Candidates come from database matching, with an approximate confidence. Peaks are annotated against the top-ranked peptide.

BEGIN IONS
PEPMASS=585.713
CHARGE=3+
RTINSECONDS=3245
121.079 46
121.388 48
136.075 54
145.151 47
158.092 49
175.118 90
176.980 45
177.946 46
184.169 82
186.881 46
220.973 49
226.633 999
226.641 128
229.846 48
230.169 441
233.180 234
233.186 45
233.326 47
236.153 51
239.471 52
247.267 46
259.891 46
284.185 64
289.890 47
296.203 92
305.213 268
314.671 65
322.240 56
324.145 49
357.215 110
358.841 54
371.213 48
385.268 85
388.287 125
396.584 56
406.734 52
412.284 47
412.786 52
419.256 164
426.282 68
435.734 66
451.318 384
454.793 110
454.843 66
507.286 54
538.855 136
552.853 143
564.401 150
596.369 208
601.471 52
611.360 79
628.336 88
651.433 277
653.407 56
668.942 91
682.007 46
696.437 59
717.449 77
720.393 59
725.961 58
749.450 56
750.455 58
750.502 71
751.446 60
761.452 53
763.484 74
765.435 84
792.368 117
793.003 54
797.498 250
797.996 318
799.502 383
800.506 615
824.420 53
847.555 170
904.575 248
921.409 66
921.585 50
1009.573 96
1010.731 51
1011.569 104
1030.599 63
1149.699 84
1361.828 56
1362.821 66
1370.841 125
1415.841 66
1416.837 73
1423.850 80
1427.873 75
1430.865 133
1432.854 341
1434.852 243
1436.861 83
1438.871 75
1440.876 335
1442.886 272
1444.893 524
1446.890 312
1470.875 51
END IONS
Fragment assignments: y1 451.32 | y3 651.43 | intact tag 305.21 | y6 904.58 | b6^2 596.37 | y5 847.56 | b1 419.26 | y2 564.40 | b5^2 552.85 | b3^2 454.79 | y7^2 668.94 | y4 750.50 | b2^2 426.28
Suggested sequence: (+304.21)-NK(+304.21)GPVSIK(+304.21)
How sure: near certain
Other contenders: none close
Molecular formula: C61[13C]21H142N14[15N]6O20; Monoisotopic mass: 1754.1236 Da; Explained intensity: 19%; Backbone bonds with an ion: 7 of 7; Source protein: Splicing factor 3A subunit 1 (Sf3a1, Q8K4Z5); Location: 699-706; Protein's organism: Mus musculus; Order not shown by the fragments: none

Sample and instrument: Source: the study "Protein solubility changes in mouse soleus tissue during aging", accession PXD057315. The sample was taken from Mus musculus. The sample was digested using trypsin. For these measurements the instrument was Orbitrap Exploris 480 and fragmentation was done by HCD.